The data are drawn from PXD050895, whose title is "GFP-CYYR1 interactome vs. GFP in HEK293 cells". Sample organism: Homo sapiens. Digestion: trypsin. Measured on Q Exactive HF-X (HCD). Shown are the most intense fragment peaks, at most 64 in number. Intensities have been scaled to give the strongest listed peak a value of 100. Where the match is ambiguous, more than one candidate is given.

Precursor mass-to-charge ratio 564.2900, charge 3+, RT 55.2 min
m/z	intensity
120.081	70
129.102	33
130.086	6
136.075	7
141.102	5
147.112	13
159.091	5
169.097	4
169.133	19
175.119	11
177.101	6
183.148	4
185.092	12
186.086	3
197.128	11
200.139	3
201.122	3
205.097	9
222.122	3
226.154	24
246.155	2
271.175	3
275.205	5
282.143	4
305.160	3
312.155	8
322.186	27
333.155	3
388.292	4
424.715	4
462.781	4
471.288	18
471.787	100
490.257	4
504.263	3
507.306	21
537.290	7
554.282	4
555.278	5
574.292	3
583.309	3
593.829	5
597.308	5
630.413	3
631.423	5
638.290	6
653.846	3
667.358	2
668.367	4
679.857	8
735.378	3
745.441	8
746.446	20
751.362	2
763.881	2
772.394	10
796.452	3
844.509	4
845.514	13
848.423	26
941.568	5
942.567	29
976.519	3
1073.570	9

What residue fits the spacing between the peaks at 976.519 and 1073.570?
A residue mass of 97.053, that of proline (P), matches the observed gap of 97.051.

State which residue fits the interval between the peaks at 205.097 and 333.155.
Between the peaks lies a gap of 128.058, matching glutamine (Q), for which the residue mass is 128.059.

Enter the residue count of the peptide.
It contains 15 residues.

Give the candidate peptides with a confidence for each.
FGQGDLPKPINSDFR
Certainty: 99%

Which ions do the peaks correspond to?
- imm(F), 120.081
- y2, 322.186
- y7, 848.423
- y1, 175.119
- y14 2+, 772.394
- y9, 1073.570
- b2, 205.097
- y12 2+, 679.857
- y9 2+, 537.290
- y5, 638.290
- a2, 177.101
- y10 2+, 593.829
- y7 2+, 424.715
- b3, 333.155
- a3, 305.160
- y8, 976.519
- y14-NH3 2+, 763.881

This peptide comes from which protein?
E3 SUMO-protein ligase RanBP2 (RANBP2, P49792), residues 1459 to 1473.

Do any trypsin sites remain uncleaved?
There are none.